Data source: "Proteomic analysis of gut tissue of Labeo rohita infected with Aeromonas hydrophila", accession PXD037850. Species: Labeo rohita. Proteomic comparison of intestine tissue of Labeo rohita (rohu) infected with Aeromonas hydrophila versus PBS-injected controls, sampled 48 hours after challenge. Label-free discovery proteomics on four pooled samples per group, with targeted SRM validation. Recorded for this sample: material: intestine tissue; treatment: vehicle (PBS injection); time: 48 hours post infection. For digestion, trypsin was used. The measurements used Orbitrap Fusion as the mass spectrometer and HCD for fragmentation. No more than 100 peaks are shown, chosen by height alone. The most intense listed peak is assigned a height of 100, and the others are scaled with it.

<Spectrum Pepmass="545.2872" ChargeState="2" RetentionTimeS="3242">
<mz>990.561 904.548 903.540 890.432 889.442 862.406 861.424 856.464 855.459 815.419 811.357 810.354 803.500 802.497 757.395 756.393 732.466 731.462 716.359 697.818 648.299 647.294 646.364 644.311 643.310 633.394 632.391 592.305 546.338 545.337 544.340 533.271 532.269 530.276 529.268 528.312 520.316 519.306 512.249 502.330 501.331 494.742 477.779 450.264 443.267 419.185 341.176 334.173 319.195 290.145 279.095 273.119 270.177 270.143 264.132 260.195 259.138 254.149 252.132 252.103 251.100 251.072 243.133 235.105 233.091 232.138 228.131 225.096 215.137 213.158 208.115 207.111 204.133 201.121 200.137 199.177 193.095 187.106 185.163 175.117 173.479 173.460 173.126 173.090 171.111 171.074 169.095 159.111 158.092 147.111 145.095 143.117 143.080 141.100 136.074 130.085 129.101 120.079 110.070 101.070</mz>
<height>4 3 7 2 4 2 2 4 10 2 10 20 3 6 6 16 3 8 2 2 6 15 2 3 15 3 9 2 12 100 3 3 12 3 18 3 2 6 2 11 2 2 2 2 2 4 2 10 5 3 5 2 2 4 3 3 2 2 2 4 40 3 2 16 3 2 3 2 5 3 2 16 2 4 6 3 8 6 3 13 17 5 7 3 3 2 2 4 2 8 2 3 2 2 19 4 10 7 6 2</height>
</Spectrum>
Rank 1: SFVLNPAEGR [0.99]
Mods: none | Molecular formula: C48H76N14O15 | Precursor error: -1.5 ppm | Explained intensity: 22% | Bond coverage: 6 of 9 | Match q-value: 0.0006 | Measured neutral mass: 1088.560 Da | Order not fixed by the main ion series: S1-F2, P6-E8
Interpreted peaks:
120.079	immonium F
158.092	y1-NH3
175.117	y1
207.111	a2
208.115	a2 13C
232.138	y2
235.105	b2
334.173	b3
529.268	y5
530.276	y5 13C
643.310	y6
644.311	y6 13C
756.393	y7
757.395	y7 13C
855.459	y8
856.464	y8 13C
Further peaks fit a co-eluting peptide: VSTAVLSITAK (2+), giving y1 147.111, b2 187.106, y3 319.195, y5 519.306, y6 632.391, y7 731.462, y8 802.497, y9 903.540